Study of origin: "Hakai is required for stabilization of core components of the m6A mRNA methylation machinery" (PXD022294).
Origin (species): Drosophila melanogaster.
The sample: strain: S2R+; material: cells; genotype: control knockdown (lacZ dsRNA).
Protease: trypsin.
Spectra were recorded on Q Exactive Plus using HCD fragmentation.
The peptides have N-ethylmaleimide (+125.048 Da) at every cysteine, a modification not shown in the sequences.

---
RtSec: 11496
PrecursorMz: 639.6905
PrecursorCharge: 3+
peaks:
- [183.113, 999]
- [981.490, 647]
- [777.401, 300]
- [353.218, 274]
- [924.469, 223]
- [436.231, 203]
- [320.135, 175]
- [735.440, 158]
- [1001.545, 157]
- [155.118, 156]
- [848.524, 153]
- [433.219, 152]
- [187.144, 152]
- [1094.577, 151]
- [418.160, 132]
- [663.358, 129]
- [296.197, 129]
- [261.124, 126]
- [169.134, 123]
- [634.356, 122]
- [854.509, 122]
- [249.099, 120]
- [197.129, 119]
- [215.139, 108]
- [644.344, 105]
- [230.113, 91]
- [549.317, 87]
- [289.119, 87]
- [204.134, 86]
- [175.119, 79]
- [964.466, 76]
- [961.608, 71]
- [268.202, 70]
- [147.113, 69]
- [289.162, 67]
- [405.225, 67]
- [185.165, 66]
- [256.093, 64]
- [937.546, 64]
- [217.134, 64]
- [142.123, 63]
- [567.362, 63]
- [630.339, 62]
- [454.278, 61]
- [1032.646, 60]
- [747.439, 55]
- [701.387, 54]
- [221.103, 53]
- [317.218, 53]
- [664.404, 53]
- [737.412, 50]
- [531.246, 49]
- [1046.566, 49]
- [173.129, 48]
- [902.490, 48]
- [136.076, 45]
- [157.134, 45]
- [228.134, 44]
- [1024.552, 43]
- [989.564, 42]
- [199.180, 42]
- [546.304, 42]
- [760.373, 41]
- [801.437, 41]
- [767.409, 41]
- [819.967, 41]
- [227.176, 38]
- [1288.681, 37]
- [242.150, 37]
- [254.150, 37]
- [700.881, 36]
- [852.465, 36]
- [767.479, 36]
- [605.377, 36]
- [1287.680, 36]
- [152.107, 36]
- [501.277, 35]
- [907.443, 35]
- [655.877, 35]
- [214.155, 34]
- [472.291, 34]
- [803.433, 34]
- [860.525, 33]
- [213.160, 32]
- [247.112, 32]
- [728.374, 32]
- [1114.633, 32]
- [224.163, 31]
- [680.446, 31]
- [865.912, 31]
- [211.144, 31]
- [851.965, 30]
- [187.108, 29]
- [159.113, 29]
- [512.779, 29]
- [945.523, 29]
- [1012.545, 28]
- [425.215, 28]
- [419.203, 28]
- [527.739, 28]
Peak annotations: 147.113 = y1 +K | 204.134 = y2 +G | 317.218 = y3 +L | 159.113 = y3++ | 454.278 = y4 +H | 567.362 = y5 +L | 680.446 = y6 +I | 767.479 = y7 +S | 854.509 = y8 +S | 1001.545 = y9 +M(+15.99) | 501.277 = y9++ | 1114.633 = y10 +I | 737.412 = y13++ +VM(+15.99)L | 801.437 = y14++ +Q | 851.965 = y15++ +T | 902.490 = y16++ +T | 215.139 = b2 +LT | 803.433 = b7 | 187.108 = y2-NH3 | 937.546 = y9-CH4SO | 819.967 = y15-CH4SO++ | 197.129 = b2-H2O | 187.144 = a2 | 852.465 = y15++ 13C
Top candidate: LTTQVM(+15.99)LIM(+15.99)SSILHLGK - almost certain, 99%
Modifications: oxidation on M6 and oxidation on M9; Elemental formula: C84H149N21O25S2; Calculated monoisotopic mass: 1916.0475 Da; Error: +1.1 ppm; Share of listed intensity explained: 17%; Protein: Coatomer subunit beta (betaCOP, P45437); Location: 593-609; Protein's organism: Drosophila melanogaster; Measured neutral mass: 1916.050 Da; Residues the ladder does not order: V5-L7